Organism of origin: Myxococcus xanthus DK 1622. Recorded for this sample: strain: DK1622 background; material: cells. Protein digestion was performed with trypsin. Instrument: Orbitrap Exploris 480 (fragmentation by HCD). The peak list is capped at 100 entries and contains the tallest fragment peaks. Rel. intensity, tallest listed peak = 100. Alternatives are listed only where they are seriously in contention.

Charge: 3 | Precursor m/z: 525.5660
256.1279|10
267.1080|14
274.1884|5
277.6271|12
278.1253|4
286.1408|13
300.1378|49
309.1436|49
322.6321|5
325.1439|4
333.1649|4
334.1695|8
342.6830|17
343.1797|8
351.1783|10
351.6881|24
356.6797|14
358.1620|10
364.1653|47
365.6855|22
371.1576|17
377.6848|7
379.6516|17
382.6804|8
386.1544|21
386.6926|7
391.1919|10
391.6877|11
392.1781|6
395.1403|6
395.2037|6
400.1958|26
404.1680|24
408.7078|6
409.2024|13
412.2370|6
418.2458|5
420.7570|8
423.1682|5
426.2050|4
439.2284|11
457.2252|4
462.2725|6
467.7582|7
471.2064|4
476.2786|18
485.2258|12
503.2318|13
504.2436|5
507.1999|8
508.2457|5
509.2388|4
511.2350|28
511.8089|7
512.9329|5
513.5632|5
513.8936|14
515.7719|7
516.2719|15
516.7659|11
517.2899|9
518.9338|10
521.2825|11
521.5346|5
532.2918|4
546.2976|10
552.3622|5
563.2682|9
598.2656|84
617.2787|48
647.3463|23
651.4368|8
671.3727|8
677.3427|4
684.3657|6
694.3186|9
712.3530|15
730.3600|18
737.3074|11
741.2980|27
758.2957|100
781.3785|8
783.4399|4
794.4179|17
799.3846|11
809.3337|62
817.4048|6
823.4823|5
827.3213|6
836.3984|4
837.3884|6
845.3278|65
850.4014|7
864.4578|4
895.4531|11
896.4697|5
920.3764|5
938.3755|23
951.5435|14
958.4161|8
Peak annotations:
- 267.11: b_2
- 300.14: b_5-18^2
- 309.14: b_5^2
- 351.18: HVN internal
- 356.68: b_6-18^2
- 364.17: y_3
- 365.69: b_6^2
- 379.65: y_6^2
- 386.15: b_3-18
- 395.14: C[Carbamidomethyl]SF internal
- 400.20: b_7-18^2
- 404.17: b_3
- 409.20: b_7^2
- 423.17: y_7^2
- 485.23: b_4-18
- 503.23: b_4
- 511.24: y_4
- 598.27: y_5
- 617.28: b_5
- 712.35: b_6-18
- 730.36: b_6
- 758.30: y_6
- 799.38: b_7-18
- 827.32: y_7-18
- 845.33: y_7
- 958.42: y_8
Best match: EHHVNLSC[Carbamidomethyl]SFC[Carbamidomethyl]GK 99%
PTMs: carbamidomethylation on C8 and carbamidomethylation on C11
Elemental formula: C65H99N21O21S2
Precursor mass error: -0.3 ppm
Cleavages seen: 9 of 12
Protein: ATP-dependent Clp protease ATP-binding subunit ClpX (clpX, Q1D541)
Protein positions: 4-16
Taxon: Myxococcus xanthus
Measured neutral mass: 1573.676 Da
Residues whose order the peaks leave open: E1-H2, C11-K13